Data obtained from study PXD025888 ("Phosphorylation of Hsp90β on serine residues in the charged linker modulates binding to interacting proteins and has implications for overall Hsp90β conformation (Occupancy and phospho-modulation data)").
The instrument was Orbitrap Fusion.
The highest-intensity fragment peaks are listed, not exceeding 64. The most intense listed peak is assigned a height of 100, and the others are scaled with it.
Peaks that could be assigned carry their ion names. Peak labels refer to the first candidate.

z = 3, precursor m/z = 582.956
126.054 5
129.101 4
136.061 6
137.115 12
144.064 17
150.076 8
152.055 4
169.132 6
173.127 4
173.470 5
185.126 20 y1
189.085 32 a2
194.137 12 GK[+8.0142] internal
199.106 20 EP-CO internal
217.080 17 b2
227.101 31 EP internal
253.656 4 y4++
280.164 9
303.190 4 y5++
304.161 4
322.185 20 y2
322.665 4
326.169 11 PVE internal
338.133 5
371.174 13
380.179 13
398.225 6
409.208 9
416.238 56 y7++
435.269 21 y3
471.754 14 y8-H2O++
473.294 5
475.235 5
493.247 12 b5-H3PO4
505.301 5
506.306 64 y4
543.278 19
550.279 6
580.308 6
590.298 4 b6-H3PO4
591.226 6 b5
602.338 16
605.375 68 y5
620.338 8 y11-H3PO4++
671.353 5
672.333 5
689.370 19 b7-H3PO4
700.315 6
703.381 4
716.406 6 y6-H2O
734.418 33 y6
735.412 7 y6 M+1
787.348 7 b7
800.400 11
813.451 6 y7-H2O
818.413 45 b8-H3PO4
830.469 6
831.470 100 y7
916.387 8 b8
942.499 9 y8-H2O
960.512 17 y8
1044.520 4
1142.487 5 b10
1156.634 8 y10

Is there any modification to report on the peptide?
Yes. Modification list: a heavy SILAC label on K4, phosphorylation on T5 and a heavy SILAC label on R15.

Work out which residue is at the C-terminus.
Arginine, symbol R.

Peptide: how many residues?
15 residues in total.

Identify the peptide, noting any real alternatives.
DTGK[+8.0142]T[+79.9663]PVEPEVAIHR[+10.0083] - 98%